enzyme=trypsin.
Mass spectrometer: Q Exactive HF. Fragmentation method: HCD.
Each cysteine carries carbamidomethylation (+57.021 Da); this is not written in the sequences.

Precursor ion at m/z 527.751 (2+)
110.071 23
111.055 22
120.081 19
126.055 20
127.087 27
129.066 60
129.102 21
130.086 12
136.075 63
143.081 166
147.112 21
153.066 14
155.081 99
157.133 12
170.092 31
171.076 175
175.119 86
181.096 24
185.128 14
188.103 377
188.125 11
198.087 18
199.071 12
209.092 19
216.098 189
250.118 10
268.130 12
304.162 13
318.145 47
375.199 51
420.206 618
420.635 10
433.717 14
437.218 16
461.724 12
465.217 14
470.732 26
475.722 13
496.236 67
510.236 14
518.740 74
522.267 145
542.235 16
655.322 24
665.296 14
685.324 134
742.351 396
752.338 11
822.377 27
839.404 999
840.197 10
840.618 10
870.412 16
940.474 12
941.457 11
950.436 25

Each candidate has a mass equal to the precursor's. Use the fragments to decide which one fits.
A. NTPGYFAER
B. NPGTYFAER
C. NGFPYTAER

Option A, NTPGYFAER. Matching the b and y ions to the spectrum gives 10 for A, 6 for B and 4 for C.

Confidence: secure
What each peak is: 120.081 immonium F; 127.087 internal PG-CO; 136.075 immonium Y; 155.081 internal PG; 175.119 y1; 188.103 a2; 198.087 b2-H2O; 199.071 b2-NH3; 216.098 b2; 304.162 y2; 318.145 internal PGY; 375.199 y3; 420.206 y7^2; 461.724 y8-H2O^2; 470.732 y8^2; 522.267 y4; 665.296 internal PGYFAE; 685.324 y5; 742.351 y6; 822.377 y7-NH3; 839.404 y7